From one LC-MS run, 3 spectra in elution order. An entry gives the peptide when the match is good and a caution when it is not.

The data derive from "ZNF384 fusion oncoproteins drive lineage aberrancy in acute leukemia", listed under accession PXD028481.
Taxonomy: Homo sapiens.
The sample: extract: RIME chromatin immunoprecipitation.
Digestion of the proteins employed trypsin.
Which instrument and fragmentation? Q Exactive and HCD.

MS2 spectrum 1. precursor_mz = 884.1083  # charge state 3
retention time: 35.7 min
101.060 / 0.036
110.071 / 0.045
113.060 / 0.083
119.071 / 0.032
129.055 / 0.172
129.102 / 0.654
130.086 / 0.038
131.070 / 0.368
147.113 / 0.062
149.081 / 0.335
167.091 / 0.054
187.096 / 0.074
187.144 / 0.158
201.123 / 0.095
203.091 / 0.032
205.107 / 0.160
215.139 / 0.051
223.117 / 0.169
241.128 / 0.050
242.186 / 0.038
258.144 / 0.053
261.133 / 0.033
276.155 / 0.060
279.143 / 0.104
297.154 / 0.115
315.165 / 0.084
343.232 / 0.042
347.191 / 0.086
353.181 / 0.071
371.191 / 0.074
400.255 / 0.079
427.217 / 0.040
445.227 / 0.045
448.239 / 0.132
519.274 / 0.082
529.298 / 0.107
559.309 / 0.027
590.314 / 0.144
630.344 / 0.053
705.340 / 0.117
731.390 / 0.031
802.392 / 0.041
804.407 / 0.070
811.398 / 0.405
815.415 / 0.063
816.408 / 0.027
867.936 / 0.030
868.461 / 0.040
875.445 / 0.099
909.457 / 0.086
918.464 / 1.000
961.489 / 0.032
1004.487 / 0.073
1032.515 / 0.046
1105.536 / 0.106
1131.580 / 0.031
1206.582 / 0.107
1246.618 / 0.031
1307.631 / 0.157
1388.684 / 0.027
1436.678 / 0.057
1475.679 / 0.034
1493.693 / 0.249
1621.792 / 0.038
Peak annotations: none made
Putative IDs: unidentified

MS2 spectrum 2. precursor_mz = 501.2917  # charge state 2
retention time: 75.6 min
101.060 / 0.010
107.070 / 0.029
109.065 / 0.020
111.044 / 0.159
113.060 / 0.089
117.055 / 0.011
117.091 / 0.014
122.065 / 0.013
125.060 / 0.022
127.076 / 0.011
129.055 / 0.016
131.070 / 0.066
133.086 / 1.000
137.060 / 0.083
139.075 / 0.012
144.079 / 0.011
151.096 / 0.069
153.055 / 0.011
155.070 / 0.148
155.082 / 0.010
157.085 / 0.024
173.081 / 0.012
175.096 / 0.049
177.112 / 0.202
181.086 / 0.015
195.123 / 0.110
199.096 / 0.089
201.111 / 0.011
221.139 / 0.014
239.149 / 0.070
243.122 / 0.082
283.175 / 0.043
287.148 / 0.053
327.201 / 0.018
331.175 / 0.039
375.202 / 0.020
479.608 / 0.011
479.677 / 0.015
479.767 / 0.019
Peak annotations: none made
Putative IDs: no peptide assigned

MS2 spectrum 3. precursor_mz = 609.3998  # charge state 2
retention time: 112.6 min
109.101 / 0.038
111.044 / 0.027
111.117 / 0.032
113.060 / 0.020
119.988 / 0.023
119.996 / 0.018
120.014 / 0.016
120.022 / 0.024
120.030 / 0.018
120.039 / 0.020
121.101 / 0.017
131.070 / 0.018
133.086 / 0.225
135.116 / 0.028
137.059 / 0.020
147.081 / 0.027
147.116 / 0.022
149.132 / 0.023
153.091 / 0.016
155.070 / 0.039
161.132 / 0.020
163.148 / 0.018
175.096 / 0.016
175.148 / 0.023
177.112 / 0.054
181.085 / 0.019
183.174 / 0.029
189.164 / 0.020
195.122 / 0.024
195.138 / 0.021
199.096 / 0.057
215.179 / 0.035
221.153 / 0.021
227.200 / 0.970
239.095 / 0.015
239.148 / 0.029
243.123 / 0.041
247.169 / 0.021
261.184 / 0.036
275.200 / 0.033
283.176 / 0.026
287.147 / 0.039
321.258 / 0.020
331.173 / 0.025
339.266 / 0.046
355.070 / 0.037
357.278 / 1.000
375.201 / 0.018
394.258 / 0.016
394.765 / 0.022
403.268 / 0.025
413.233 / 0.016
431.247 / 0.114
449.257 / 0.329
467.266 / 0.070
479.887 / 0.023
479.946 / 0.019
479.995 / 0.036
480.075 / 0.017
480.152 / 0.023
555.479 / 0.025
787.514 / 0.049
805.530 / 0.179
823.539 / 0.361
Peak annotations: none made
Putative IDs: none found